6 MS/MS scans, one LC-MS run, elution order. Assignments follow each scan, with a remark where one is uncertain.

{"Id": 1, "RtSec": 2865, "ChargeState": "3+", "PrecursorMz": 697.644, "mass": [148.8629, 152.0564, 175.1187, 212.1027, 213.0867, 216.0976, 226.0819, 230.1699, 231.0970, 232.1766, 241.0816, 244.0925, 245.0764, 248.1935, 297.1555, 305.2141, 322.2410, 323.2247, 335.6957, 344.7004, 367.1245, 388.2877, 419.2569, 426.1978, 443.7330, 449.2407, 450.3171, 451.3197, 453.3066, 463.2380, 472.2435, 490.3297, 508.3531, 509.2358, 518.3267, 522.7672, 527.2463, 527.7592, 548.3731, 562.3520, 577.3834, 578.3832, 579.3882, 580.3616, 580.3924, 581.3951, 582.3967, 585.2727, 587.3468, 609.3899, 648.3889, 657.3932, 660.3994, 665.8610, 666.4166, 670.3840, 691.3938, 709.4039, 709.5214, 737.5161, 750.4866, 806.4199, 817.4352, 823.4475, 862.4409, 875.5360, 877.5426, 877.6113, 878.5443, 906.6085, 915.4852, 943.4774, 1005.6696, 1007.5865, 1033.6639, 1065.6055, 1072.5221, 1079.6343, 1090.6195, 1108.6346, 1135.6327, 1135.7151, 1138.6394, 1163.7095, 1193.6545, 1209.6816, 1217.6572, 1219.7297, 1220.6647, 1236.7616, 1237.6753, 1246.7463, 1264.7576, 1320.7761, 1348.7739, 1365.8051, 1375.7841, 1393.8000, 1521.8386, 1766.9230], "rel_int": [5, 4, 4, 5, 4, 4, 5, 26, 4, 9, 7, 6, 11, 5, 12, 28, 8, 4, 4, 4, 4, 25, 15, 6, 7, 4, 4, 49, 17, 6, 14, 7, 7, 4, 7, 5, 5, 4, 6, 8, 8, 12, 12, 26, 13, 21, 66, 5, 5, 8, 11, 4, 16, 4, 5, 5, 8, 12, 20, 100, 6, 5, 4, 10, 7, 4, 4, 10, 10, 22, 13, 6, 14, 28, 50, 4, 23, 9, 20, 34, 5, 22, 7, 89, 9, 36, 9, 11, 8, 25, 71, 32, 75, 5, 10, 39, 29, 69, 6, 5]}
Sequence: [+304.2071]-NVS[+79.9663]TES[+79.9663]GENEEK[+304.2071]
Match confidence: fair, 75%
Also possible: [+304.2071]-NVST[+79.9663]ES[+79.9663]GENEEK[+304.2071] - speculative, 10%
Positional isomers that this scan does not fully resolve.
Taxon: Mus musculus
Observed mass: 2089.910 Da
Peak assignments under the best match: 451.3197 = y1 | 580.3616 = y2 | 709.4039 = y3 | 823.4475 = y4 | 419.2569 = b1 | 518.3267 = b2 | 562.3520 = y2-H2O | 691.3938 = y3-H2O | 806.4199 = y4-NH3 | 587.3468 = b3-H3PO4 | 817.4352 = b5-H3PO4 | 490.3297 = a2 | 305.2141 = cleaved tag

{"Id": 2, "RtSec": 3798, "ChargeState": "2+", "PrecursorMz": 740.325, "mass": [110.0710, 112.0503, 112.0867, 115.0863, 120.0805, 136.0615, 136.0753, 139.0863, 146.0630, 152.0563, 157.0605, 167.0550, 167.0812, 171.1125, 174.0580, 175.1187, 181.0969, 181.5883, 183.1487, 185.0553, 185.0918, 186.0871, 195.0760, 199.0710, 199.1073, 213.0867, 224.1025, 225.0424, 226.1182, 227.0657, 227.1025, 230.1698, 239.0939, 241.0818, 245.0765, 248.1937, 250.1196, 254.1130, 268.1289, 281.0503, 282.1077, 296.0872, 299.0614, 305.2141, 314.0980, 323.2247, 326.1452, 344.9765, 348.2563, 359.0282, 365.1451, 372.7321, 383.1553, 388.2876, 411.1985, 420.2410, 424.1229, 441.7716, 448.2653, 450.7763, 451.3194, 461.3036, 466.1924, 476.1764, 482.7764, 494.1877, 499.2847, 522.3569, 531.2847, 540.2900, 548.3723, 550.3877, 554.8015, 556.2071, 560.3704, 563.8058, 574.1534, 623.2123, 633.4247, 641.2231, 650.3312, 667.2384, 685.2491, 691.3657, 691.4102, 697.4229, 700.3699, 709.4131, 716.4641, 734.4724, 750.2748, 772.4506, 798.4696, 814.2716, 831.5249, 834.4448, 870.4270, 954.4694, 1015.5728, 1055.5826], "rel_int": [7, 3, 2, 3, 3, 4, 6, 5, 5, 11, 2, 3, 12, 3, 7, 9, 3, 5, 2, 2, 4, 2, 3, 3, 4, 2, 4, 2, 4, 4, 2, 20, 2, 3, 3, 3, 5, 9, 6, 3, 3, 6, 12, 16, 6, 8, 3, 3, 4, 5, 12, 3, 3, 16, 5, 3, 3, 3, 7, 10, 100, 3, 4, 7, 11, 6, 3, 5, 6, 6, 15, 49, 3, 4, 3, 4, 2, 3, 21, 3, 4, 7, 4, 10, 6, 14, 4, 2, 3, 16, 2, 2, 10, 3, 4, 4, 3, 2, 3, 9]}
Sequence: [+42.0106]-MEDS[+79.9663]PTM[+15.9949]VK[+304.2071]
Match confidence: firm, 99%
Also possible: none
Elemental formula: C52[13C]7H100N11[15N]2O24PS2
Intensity explained: 40%
Bond coverage: 6 of 8
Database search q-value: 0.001
Taxon: Mus musculus
Observed mass: 1478.635 Da
Peak assignments: 451.3194 = y1 | 550.3877 = y2 | 697.4229 = y3 | 798.4696 = y4 | 448.2653 = y5 2+ | 174.0580 = b1 | 633.4247 = y3-CH4SO | 734.4724 = y4-CH4SO | 831.5249 = y5-CH4SO | 482.7764 = y6-H3PO4 2+ | 540.2900 = y7-H3PO4 2+ | 685.2491 = b6-H3PO4 | 146.0630 = a1 | 305.2141 = cleaved tag

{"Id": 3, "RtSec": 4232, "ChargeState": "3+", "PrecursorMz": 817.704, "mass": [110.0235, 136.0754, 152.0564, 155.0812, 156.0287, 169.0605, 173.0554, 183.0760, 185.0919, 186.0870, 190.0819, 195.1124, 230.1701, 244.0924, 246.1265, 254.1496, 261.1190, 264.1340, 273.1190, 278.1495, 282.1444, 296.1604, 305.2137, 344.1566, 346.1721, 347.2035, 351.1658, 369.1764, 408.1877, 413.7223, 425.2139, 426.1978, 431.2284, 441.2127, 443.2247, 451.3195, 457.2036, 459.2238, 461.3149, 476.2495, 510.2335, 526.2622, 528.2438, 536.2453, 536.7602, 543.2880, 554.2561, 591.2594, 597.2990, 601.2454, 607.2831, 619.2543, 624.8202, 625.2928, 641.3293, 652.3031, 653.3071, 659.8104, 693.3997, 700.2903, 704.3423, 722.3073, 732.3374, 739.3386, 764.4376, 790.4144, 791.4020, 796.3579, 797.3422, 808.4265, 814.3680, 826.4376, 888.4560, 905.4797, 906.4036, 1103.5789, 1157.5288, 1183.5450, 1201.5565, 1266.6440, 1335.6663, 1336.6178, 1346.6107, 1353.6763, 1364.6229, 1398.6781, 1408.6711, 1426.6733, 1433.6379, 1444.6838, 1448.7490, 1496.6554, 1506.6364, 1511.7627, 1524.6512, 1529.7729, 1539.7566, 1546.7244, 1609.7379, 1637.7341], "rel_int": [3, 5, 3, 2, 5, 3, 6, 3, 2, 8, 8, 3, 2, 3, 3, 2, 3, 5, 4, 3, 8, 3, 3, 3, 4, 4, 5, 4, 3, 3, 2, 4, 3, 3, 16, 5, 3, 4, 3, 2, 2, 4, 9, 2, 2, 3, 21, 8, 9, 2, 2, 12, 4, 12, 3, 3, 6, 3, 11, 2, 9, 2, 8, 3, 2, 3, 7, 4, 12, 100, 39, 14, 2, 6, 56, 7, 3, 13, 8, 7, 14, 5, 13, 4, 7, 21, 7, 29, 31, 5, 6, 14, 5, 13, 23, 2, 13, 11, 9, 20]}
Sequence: [+304.2071]-RYS[+79.9663]DPPTYC[+57.0215]LPPSSGQANG
Match confidence: firm, 99%
Also possible: none
Elemental formula: C96[13C]7H157N26[15N]2O37PS
Intensity explained: 64%
Bond coverage: 8 of 18
Taxon: Mus musculus
Observed mass: 2450.090 Da
Peak assignments: 190.0819 = y2 | 261.1190 = y3 | 814.3680 = y9 | 461.3149 = b1 | 906.4036 = b4 | 1201.5565 = b7 | 1364.6229 = b8 | 1524.6512 = b9 | 1637.7341 = b10 | 173.0554 = y2-NH3 | 244.0924 = y3-NH3 | 700.2903 = y8-NH3 | 796.3579 = y9-H2O | 797.3422 = y9-NH3 | 693.3997 = b3-H3PO4 | 347.2035 = b3-H3PO4 2+ | 808.4265 = b4-H3PO4 | 905.4797 = b5-H3PO4 | 1103.5789 = b7-H3PO4 | 1183.5450 = b7-H2O | 1266.6440 = b8-H3PO4 | 1346.6107 = b8-H2O | 1426.6733 = b9-H3PO4 | 1506.6364 = b9-H2O | 1539.7566 = b10-H3PO4 | 1336.6178 = a8 | 1496.6554 = a9 | 1609.7379 = a10 | 185.0919 = internal PS | 186.0870 = internal GQ | 195.1124 = internal PP | 264.1340 = internal PPS-H2O | 273.1190 = internal SGQ | 278.1495 = internal PPT-H2O | 282.1444 = internal PPS | 296.1604 = internal PPT | 344.1566 = internal SGQA | 369.1764 = internal PPSS | 426.1978 = internal PPSSG | 457.2036 = internal PSSGQ | 459.2238 = internal PPTY | 528.2438 = internal PSSGQA | 554.2561 = internal PPSSGQ | 619.2543 = internal PPTYC[+57.0215] | 732.3374 = internal PPTYC[+57.0215]L | 136.0754 = imm Y | 305.2137 = cleaved tag

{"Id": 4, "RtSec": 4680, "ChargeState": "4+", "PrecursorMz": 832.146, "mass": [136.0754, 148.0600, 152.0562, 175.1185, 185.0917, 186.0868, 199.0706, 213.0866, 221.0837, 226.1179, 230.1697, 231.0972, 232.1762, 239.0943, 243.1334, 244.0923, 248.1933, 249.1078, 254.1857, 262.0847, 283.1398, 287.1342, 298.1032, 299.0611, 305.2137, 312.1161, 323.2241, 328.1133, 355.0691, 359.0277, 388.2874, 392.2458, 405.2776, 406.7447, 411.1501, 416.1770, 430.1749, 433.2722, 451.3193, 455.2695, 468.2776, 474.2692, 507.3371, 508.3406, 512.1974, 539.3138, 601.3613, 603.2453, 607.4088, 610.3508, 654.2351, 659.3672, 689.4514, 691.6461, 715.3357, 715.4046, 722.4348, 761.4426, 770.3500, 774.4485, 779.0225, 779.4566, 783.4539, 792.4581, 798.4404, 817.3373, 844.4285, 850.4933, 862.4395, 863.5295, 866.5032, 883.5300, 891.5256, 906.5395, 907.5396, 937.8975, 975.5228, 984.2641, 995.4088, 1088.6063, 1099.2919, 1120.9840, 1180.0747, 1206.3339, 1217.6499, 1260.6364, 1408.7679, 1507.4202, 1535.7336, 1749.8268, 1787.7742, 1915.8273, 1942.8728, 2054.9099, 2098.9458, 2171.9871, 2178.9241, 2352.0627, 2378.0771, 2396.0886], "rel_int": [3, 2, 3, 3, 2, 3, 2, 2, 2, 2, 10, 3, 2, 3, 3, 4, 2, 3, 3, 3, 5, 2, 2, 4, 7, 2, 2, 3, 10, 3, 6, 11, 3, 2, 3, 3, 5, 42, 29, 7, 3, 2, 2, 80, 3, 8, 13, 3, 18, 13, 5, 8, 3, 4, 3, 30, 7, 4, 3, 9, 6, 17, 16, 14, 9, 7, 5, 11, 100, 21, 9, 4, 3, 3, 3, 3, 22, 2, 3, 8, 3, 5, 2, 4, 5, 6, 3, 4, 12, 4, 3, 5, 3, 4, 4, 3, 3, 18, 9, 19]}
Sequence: [+304.2071]-QPANM[+15.9949]ILETGQESETTS[+79.9663]EEAGDVGK[+304.2071]
Match confidence: speculative, 25%
Also possible: [+304.2071]-QPANM[+15.9949]ILETGQES[+79.9663]ETTSEEAGDVGK[+304.2071] - speculative, 25%; [+304.2071]-QPANM[+15.9949]ILETGQESET[+79.9663]TSEEAGDVGK[+304.2071] - speculative, 15%; [+304.2071]-QPANM[+15.9949]ILETGQESETT[+79.9663]SEEAGDVGK[+304.2071] - speculative, 15%
Positional isomers that this scan does not fully resolve.
Taxon: Mus musculus
Observed mass: 3324.555 Da
Peak assignments under the best match: 451.3193 = y1 | 508.3406 = y2 | 607.4088 = y3 | 722.4348 = y4 | 779.4566 = y5 | 850.4933 = y6 | 433.2722 = b1 | 601.3613 = b3 | 715.4046 = b4 | 862.4395 = b5 | 975.5228 = b6 | 1088.6063 = b7 | 1217.6499 = b8 | 761.4426 = y5-H2O | 798.4404 = b5-CH4SO | 844.4285 = b5-H2O | 2378.0771 = b19-H3PO4 | 405.2776 = a1 | 186.0868 = internal AN | 213.0866 = internal ET-H2O | 231.0972 = internal ET | 243.1334 = internal LE | 244.0923 = internal AGD | 262.0847 = internal NM[+15.9949] | 283.1398 = internal PAN | 287.1342 = internal TGQ | 416.1770 = internal ETGQ | 430.1749 = internal PANM[+15.9949] | 305.2137 = cleaved tag

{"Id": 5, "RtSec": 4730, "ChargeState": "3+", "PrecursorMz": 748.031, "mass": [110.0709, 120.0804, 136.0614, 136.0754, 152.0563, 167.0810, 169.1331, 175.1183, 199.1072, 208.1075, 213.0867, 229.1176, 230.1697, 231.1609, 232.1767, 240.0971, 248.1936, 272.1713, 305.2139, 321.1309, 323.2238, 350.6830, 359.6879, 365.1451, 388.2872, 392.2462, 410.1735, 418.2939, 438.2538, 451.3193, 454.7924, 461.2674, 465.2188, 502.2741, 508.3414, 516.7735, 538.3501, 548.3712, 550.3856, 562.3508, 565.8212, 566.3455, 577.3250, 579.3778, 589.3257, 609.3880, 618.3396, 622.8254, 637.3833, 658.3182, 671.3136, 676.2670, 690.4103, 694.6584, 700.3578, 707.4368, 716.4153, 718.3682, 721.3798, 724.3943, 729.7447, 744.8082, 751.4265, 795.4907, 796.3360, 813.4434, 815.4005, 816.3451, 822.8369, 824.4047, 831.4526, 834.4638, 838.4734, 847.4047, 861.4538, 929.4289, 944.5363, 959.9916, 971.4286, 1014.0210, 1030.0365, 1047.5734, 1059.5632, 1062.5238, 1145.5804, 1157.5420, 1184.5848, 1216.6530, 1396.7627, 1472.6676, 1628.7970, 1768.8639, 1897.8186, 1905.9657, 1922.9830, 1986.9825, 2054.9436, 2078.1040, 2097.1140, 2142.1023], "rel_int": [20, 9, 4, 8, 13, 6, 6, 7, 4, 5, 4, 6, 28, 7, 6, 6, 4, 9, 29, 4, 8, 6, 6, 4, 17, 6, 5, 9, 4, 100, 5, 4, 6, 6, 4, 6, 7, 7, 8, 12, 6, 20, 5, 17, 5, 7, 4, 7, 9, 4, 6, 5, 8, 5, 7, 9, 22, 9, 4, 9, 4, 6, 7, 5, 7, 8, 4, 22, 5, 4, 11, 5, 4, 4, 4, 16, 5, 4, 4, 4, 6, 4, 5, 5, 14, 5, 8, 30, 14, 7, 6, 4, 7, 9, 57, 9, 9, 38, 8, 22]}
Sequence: [+304.2071]-SS[+79.9663]QELLDC[+57.0215]SMQQK[+304.2071]
Match confidence: firm, 98%
Also possible: none
Elemental formula: C77[13C]14H155N20[15N]4O34PS2
Intensity explained: 27%
Bond coverage: 8 of 12
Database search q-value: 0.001
Taxon: Mus musculus
Observed mass: 2241.071 Da
Peak assignments: 451.3193 = y1 | 579.3778 = y2 | 707.4368 = y3 | 838.4734 = y4 | 392.2462 = b1 | 816.3451 = b4 | 929.4289 = b5 | 1157.5420 = b7 | 562.3508 = y2-NH3 | 690.4103 = y3-NH3 | 461.2674 = b2-H3PO4 | 589.3257 = b3-H3PO4 | 718.3682 = b4-H3PO4 | 831.4526 = b5-H3PO4 | 944.5363 = b6-H3PO4 | 1059.5632 = b7-H3PO4 | 305.2139 = cleaved tag

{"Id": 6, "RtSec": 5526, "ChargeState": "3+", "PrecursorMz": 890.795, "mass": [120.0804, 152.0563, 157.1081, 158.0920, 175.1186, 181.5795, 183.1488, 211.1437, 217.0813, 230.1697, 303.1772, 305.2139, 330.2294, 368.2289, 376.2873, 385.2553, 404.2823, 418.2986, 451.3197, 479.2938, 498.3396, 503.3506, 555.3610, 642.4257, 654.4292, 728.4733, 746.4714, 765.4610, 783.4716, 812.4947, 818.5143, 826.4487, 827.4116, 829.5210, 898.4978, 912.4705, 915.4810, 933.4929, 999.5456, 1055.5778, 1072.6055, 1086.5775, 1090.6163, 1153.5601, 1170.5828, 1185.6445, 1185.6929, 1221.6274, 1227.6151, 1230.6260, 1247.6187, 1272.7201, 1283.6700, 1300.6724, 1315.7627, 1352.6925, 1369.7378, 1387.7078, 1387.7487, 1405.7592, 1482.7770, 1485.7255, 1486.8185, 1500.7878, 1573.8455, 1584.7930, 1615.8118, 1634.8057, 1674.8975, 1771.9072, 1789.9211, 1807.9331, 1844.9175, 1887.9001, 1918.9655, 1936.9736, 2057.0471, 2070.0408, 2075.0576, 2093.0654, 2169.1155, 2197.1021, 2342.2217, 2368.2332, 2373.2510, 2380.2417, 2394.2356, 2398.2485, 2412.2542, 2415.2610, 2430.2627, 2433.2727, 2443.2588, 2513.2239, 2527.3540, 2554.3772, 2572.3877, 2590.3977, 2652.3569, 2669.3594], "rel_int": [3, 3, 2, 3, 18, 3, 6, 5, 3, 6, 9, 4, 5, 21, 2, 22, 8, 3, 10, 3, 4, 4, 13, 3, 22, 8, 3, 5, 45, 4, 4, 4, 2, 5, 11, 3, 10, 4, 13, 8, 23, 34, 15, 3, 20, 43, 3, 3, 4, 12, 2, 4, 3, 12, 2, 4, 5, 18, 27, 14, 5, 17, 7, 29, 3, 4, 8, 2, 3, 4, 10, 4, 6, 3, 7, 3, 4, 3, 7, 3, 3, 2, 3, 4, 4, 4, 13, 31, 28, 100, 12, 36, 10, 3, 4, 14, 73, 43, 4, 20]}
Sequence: [+304.2071]-VVRS[+79.9663]TQDLSDVSTDEVGIPLR
Match confidence: good, 90%
Also possible: [+304.2071]-VVRST[+79.9663]QDLSDVSTDEVGIPLR - speculative, 5%
Positional isomers that this scan does not fully resolve.
Elemental formula: C104[13C]7H190N29[15N]2O42P
Intensity explained: 50%
Bond coverage: 18 of 20
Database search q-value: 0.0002
Taxon: Mus musculus
Observed mass: 2669.363 Da
Peak assignments under the best match: 175.1186 = y1 | 385.2553 = y3 | 498.3396 = y4 | 555.3610 = y5 | 654.4292 = y6 | 783.4716 = y7 | 898.4978 = y8 | 999.5456 = y9 | 1086.5775 = y10 | 1185.6445 = y11 | 1300.6724 = y12 | 1387.7078 = y13 | 1500.7878 = y14 | 1615.8118 = y15 | 1844.9175 = y17 | 404.2823 = b1 | 503.3506 = b2 | 330.2294 = b3 2+ | 826.4487 = b4 | 1170.5828 = b7 | 1283.6700 = b8 | 1485.7255 = b10 | 1584.7930 = b11 | 1887.9001 = b14 | 157.1081 = y1-H2O | 158.0920 = y1-NH3 | 368.2289 = y3-NH3 | 765.4610 = y7-H2O | 1482.7770 = y14-H2O | 2070.0408 = y19-H3PO4 | 2169.1155 = y20-H3PO4 | 642.4257 = b3-NH3 | 728.4733 = b4-H3PO4 | 829.5210 = b5-H3PO4 | 479.2938 = b6-H3PO4 2+ | 1072.6055 = b7-H3PO4 | 1153.5601 = b7-NH3 | 1185.6929 = b8-H3PO4 | 1272.7201 = b9-H3PO4 | 1352.6925 = b9-H2O | 1387.7487 = b10-H3PO4 | 1486.8185 = b11-H3PO4 | 1573.8455 = b12-H3PO4 | 827.4116 = b12-H2O 2+ | 1674.8975 = b13-H3PO4 | 1789.9211 = b14-H3PO4 | 1918.9655 = b15-H3PO4 | 2075.0576 = b17-H3PO4 | 376.2873 = a1 | 183.1488 = internal IP-CO | 211.1437 = internal IP | 217.0813 = internal TD | 305.2139 = cleaved tag

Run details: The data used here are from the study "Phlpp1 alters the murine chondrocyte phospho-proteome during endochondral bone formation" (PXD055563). Species of origin: Mus musculus. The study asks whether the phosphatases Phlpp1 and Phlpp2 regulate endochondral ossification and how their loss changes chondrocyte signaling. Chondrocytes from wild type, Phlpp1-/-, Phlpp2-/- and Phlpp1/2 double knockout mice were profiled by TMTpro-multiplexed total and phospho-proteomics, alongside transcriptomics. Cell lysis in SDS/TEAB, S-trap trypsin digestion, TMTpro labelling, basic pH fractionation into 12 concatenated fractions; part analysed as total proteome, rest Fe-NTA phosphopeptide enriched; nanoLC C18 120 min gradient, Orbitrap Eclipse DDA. Sample details: material: chondrocytes; extract: phosphopeptide enriched (Fe-NTA); fraction: 03. The digestion used trypsin.